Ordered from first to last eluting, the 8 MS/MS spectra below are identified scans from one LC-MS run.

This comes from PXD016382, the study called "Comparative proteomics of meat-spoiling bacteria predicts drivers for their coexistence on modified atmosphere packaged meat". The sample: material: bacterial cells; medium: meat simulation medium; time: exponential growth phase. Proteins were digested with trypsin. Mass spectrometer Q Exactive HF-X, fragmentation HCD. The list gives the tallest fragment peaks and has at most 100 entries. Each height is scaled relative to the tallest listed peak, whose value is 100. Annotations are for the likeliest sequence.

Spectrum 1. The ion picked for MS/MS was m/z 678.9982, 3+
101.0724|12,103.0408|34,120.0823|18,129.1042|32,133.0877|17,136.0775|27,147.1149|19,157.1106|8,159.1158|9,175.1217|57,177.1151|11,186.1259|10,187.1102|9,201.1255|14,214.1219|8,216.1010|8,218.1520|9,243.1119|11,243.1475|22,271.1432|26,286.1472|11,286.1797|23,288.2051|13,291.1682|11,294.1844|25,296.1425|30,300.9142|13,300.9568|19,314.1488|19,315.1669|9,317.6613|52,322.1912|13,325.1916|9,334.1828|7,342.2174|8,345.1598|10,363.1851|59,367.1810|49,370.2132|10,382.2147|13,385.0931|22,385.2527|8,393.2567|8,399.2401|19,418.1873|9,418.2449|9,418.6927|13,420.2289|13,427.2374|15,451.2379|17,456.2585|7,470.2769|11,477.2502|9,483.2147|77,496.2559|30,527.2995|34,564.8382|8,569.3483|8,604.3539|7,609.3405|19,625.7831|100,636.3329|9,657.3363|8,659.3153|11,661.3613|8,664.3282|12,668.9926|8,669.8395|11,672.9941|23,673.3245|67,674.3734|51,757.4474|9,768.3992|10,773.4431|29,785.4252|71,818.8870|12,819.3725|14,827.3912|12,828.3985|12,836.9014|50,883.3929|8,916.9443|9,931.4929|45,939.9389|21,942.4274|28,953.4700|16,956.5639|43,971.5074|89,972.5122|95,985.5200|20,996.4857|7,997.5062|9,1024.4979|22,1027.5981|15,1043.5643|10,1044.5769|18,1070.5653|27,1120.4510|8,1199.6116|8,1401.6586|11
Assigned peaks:
ion	m/z
y1+ +R	175.1217
y3+ +GM	363.1851
y5++ +RD	317.6613
y7++ +SD	418.6927
y8++ +E	483.2147
y11++ +LGD	625.7831
y16++	883.3929
y17++ +I	939.9389
b3+ +RIE	399.2401
b4+ +G	456.2585
b5+ +I	569.3483
b7+ +TD	785.4252
b10+ +LGD	1070.5653
b11+ +E	1199.6116
b13+ +SD	1401.6586
b15++ +RD	836.9014
y1-H2O+	157.1106
y10-NH3+	1120.4510
b3-NH3+	382.2147
b7-NH3+	768.3992
precursor-H2O+++	672.9941
precursor-NH3+++	673.3245
Call: RIEGITDLGDESDRDGMR (confidence 99%)
Formula: C80H135N27O33S
Calculated mass: 2033.9436 Da
Matched intensity: 33%
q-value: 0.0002
From protein: DNA gyrase subunit A (gyrA, A0AAW9K1X2)
Organism: Carnobacterium maltaromaticum

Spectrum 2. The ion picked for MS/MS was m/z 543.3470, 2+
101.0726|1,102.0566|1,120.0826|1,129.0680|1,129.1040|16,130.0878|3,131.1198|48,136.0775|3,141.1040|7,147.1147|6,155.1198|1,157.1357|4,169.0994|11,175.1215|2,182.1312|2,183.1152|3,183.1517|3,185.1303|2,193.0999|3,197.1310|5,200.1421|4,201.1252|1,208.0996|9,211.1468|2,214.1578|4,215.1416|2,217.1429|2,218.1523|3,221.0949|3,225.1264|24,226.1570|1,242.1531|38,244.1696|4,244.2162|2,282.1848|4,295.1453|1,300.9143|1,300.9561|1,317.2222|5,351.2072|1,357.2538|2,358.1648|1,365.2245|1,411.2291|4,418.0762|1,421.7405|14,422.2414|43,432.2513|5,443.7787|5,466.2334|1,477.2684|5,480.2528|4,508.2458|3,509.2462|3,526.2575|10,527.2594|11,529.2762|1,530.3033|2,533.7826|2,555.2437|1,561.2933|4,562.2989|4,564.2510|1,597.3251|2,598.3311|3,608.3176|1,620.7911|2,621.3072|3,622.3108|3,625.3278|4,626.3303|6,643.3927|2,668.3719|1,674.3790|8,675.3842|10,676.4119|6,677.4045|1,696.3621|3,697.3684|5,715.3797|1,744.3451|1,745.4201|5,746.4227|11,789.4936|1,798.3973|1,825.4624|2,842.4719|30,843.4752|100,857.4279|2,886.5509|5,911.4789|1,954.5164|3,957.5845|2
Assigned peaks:
ion	m/z
y1+ +K	147.1147
y2+ +P	244.1696
y3+ +L	357.2538
y6+ +YGV	676.4119
y7+ +I	789.4936
y8+ +P	886.5509
y8++	443.7787
y9+ +A	957.5845
b2+ +KA	200.1421
b7++	365.2245
y1-H2O+	129.1040
y1-NH3+	130.0878
y2-H2O+	226.1570
b2-H2O+	182.1312
b2-NH3+	183.1152
Imm-Y	136.0775
Call: KAPIYGVLPK (confidence 90%)
Formula: C53H88N12O12
Calculated mass: 1084.6645 Da
Matched intensity: 11%
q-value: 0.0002
From protein: YqgU-like 6-bladed beta-propeller domain-containing protein (RAK27_06250, A0AAW9JRM1)
Organism: Carnobacterium maltaromaticum

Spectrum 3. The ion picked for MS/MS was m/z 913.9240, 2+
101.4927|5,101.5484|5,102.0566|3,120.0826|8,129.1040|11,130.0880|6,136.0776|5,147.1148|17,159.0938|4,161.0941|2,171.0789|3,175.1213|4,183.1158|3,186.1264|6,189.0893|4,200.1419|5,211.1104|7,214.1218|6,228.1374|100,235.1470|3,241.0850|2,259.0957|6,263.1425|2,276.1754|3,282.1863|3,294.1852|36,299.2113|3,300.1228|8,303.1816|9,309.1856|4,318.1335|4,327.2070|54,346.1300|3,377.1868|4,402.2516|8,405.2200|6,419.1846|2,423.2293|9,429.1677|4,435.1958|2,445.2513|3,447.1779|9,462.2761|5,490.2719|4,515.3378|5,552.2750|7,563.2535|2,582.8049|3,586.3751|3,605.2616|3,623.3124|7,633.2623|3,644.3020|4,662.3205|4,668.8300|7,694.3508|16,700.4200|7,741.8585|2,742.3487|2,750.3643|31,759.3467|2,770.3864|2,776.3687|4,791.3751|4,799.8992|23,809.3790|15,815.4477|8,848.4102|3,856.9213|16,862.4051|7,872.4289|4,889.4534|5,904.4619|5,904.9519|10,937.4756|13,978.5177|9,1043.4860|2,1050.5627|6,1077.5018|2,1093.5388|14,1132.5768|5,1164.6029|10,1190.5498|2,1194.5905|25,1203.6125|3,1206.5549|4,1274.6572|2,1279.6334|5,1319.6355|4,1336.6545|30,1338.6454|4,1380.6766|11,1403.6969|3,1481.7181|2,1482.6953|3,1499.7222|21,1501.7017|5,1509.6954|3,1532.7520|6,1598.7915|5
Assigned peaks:
ion	m/z
y1+ +R	175.1213
y2+ +Q	303.1816
y3+ +V	402.2516
y4+ +L	515.3378
y5+ +A	586.3751
y6+ +N	700.4200
y7+ +D	815.4477
y8+ +Y	978.5177
y9+ +D	1093.5388
y10+ +T	1194.5905
y11+ +W	1380.6766
b2+ +TS	189.0893
b3+ +E	318.1335
b4+ +E	447.1779
b5+ +W	633.2623
b2-H2O+	171.0789
b3-H2O+	300.1228
b4-H2O+	429.1677
a2+	161.0941
a4+	419.1846
a5+	605.2616
Imm-E	102.0566
Imm-Y	136.0776
Imm-W	159.0938
Call: TSEEWTDYDNALVQR (confidence 99%)
Formula: C78H115N21O30
Calculated mass: 1825.8119 Da
Matched intensity: 19%
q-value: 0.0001
From protein: LTA synthase family protein (RAK27_01145, A0AAW9K4K4)
Organism: Carnobacterium maltaromaticum
Probable co-eluting peptide: INVYGDNLKDAAEEFK/2 at m/z 913.47, with y1+ 147.1148, b2+ 228.1374, y2+ 294.1852, b3+ 327.2070, y3+ 423.2293, b4+ 490.2719, y4+ 552.2750, y5+ 623.3124, b6+ 662.3205, y6+ 694.3508, b7+ 776.3687, y7+ 809.3790, b8+ 889.4534, y8+ 937.4756, y9+ 1050.5627, b10+ 1132.5768, y10+ 1164.6029, b11+ 1203.6125, b12+ 1274.6572, y11+ 1279.6334, y12+ 1336.6545, b13+ 1403.6969, y13+ 1499.7222, b14+ 1532.7520, y14+ 1598.7915

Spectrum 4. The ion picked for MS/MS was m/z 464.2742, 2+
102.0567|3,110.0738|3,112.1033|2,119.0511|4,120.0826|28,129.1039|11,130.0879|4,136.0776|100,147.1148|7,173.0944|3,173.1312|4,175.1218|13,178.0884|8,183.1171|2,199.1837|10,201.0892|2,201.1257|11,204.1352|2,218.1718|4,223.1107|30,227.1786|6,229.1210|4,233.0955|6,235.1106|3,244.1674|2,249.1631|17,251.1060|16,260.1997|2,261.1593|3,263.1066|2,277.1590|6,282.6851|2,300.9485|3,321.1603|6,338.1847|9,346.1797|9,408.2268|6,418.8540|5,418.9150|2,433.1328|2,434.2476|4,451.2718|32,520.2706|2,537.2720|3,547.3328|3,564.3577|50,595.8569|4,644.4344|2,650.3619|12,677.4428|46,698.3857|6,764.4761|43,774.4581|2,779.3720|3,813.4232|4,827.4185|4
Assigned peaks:
ion	m/z
y1+ +R	175.1218
y2+ +Y	338.1847
y3+ +L	451.2718
y4+ +I	564.3577
y4++	282.6851
y5+ +L	677.4428
y6+ +S	764.4761
b2+ +YS	251.1060
y2-NH3+	321.1603
y3-NH3+	434.2476
y4-NH3+	547.3328
b2-H2O+	233.0955
b3-H2O+	346.1797
a2+	223.1107
internal SL-CO	173.1312
internal SL-H2O	183.1171
internal LI-CO	199.1837
internal SL	201.1257
internal LI	227.1786
internal LY-CO	249.1631
internal LY	277.1590
Imm-Y	136.0776
Call: YSLILYR (confidence 99%)
Formula: C45H70N10O11
Calculated mass: 926.5226 Da
Matched intensity: 73%
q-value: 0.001
From protein: RepB protein (CKN69_13220, A0A7Z8CWC4)
Organism: Carnobacterium divergens

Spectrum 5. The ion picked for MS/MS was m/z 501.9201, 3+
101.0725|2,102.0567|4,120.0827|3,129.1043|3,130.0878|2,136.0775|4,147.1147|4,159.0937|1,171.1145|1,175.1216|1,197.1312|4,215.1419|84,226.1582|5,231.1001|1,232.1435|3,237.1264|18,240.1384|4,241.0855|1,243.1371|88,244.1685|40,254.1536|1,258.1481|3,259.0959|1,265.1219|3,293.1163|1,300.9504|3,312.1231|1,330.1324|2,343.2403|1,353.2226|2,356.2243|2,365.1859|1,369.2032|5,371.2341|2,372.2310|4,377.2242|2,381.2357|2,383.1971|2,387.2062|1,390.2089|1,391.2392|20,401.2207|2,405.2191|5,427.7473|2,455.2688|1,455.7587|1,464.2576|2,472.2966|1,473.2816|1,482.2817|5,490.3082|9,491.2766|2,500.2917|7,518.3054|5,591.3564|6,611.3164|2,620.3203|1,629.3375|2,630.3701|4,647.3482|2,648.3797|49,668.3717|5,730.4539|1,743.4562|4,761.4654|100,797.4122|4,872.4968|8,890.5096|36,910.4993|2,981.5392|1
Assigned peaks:
ion	m/z
y1+ +R	175.1216
y2+ +G	232.1435
y3+ +H	369.2032
y4+ +I	482.2817
y5+ +W	668.3717
y6+ +E	797.4122
y7+ +L	910.4993
y7++	455.7587
y8+ +A	981.5392
y8++	491.2766
y10++ +EE	620.3203
b2+ +TY	265.1219
y6-H2O++	390.2089
y10-H2O++	611.3164
a2+	237.1264
Imm-E	102.0567
Imm-Y	136.0775
Imm-W	159.0937
Call: TYEEALEWIHGR (confidence 90%)
Formula: C68H98N18O21
Calculated mass: 1502.7154 Da
Matched intensity: 11%
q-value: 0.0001
From protein: Dihydrofolate synthase/folylpolyglutamate synthase (RAK27_16295, A0AAW9K7N2)
Organism: Carnobacterium maltaromaticum

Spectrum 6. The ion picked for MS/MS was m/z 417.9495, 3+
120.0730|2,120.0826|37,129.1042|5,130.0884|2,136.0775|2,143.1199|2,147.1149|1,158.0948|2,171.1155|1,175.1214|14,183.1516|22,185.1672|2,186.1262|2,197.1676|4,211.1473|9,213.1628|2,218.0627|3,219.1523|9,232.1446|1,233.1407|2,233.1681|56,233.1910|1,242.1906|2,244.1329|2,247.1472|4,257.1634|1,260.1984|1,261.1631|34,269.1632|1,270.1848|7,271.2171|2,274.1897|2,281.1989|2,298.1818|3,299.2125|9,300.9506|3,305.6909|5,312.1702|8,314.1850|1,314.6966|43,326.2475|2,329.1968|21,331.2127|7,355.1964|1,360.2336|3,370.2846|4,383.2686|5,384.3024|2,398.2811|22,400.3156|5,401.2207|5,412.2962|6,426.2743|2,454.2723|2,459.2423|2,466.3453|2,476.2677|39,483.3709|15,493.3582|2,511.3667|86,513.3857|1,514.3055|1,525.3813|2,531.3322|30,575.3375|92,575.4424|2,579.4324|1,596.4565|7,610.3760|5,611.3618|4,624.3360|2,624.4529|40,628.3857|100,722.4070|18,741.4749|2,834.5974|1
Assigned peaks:
ion	m/z
y1+ +R	175.1214
y2+ +V	274.1897
y3+ +G	331.2127
y5+ +LS	531.3322
y6+ +P	628.3857
y6++	314.6966
y7+ +I	741.4749
b2+ +KG	186.1262
b3+ +I	299.2125
b4+ +V	398.2811
b5+ +I	511.3667
b6+ +I	624.4529
b8+ +PL	834.5974
y1-NH3+	158.0948
y2-NH3+	257.1634
y3-NH3+	314.1850
y4-NH3+	401.2207
y5-NH3+	514.3055
y6-H2O+	610.3760
y6-NH3+	611.3618
y6-H2O++	305.6909
b3-H2O+	281.1989
b5-H2O+	493.3582
a3+	271.2171
a4+	370.2846
a5+	483.3709
a6+	596.4565
internal GI-CO	143.1199
internal GI	171.1155
internal IP-CO	183.1516
internal IV-CO	185.1672
internal IP	211.1473
internal IV	213.1628
internal SGV	244.1329
internal GIV	270.1848
internal PLS	298.1818
internal IVI	326.2475
internal GIVI	383.2686
internal PLSGV	454.2723
Call: KGIVIIPLSGVR (confidence 99%)
Formula: C58H106N16O14
Calculated mass: 1250.8074 Da
Matched intensity: 55%
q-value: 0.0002
From protein: Transcription-repair-coupling factor (mfd, A0AAW9JMN0)
Organism: Carnobacterium maltaromaticum

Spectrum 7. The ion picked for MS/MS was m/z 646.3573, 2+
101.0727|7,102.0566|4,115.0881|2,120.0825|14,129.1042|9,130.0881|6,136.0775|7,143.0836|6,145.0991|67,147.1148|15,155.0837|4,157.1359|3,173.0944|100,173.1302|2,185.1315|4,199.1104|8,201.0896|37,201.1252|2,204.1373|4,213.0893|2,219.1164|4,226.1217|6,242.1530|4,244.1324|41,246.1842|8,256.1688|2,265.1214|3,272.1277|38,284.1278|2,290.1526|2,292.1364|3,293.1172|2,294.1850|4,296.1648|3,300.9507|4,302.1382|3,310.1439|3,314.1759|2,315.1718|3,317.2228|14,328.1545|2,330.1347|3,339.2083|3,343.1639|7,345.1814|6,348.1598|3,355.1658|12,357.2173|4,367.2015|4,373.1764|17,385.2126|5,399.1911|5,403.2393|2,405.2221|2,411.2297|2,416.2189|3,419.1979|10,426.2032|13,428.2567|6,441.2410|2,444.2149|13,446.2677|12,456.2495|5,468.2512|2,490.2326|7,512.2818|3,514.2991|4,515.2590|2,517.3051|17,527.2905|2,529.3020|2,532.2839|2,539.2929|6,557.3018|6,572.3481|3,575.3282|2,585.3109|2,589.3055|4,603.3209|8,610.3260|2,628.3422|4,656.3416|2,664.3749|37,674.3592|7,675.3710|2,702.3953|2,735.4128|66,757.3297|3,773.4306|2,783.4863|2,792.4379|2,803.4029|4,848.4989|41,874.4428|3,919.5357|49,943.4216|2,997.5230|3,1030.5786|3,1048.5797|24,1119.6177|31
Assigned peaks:
ion	m/z
y1+ +K	147.1148
y2+ +V	246.1842
y3+ +A	317.2228
y4+ +E	446.2677
y5+ +A	517.3051
y6+ +F	664.3749
y7+ +A	735.4128
y8+ +L	848.4989
y9+ +A	919.5357
y10+ +E	1048.5797
y11+ +A	1119.6177
b2+ +TA	173.0944
b3+ +A	244.1324
b4+ +E	373.1764
b5+ +A	444.2149
b6+ +L	557.3018
b7+ +A	628.3422
y1-H2O+	129.1042
y1-NH3+	130.0881
y4-H2O+	428.2567
y10-H2O+	1030.5786
b2-H2O+	155.0837
b3-H2O+	226.1217
b4-H2O+	355.1658
b5-H2O+	426.2032
b6-H2O+	539.2929
b7-H2O+	610.3260
a2+	145.0991
a4+	345.1814
a5+	416.2189
a6+	529.3020
internal AA-CO	115.0881
internal AA	143.0836
internal AL-CO	157.1359
internal AL	185.1315
internal AE	201.0896
internal AF	219.1164
internal ALA	256.1688
internal AAE	272.1277
internal AFA	290.1526
internal EAL-H2O	296.1648
internal EAL	314.1759
internal AAEA	343.1639
internal FAE	348.1598
internal AEAL	385.2126
internal ALAF	403.2393
internal AFAE	419.1979
Imm-E	102.0566
Imm-F	120.0825
Call: TAAEALAFAEAVK (confidence 99%)
Formula: C58H94N14O19
Calculated mass: 1290.6820 Da
Matched intensity: 82%
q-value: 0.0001
From protein: Triosephosphate isomerase (tpiA, A0AAW9K5N2)
Organism: Carnobacterium maltaromaticum

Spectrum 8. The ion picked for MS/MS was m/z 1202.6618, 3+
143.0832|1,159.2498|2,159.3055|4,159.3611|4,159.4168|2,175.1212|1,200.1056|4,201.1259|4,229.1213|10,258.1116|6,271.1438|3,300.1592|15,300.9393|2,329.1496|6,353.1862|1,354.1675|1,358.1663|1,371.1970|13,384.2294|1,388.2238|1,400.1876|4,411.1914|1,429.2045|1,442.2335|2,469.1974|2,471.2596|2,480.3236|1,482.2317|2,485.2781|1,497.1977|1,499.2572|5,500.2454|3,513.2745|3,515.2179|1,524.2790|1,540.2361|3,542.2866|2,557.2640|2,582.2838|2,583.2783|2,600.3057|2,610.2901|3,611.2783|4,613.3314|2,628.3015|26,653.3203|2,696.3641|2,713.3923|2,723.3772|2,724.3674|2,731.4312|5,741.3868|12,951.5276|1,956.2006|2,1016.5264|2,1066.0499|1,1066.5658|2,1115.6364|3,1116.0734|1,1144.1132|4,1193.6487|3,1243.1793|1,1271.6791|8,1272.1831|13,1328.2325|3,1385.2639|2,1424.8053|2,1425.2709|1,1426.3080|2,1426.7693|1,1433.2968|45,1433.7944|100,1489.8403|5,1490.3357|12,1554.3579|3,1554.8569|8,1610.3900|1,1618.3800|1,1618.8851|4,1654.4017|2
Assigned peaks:
ion	m/z
y1+ +R	175.1212
y6+	731.4312
y18++	1016.5264
y19++ +V	1066.0499
y21++ +GV	1144.1132
y22++ +V	1193.6487
y23++ +V	1243.1793
y24++ +G	1271.6791
y25++ +L	1328.2325
y27++ +PI	1433.2968
y28++ +I	1489.8403
y29++ +E	1554.3579
y30++ +Q	1618.3800
b2+ +DL	229.1213
b3+ +A	300.1592
b4+ +A	371.1970
b5+ +Q	499.2572
b6+ +E	628.3015
b7+ +I	741.3868
b9+ +PI	951.5276
b4-H2O+	353.1862
b5-NH3+	482.2317
b6-H2O+	610.2901
b6-NH3+	611.2783
b7-H2O+	723.3772
b7-NH3+	724.3674
a2+	201.1259
a5+	471.2596
a6+	600.3057
a7+	713.3923
internal AA	143.0832
internal AQ	200.1056
internal QE	258.1116
internal AAQ	271.1438
internal AQE	329.1496
internal LAAQ	384.2294
internal AAQE	400.1876
internal AQEI	442.2335
internal PILGV	480.3236
y24++ 13C	1272.1831
y27++ 13C	1433.7944
y28++ 13C	1490.3357
y29++ 13C	1554.8569
y30++ 13C	1618.8851
Call: DLAAQEIPILGVVGVVGSTEEGQIDRIDQMIALR (confidence 90%)
Formula: C156H265N43O52S
Calculated mass: 3604.9134 Da
Matched intensity: 85%
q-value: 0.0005
From protein: Tyrosine decarboxylase (tdc, A0AAW9K3Z8)
Organism: Carnobacterium maltaromaticum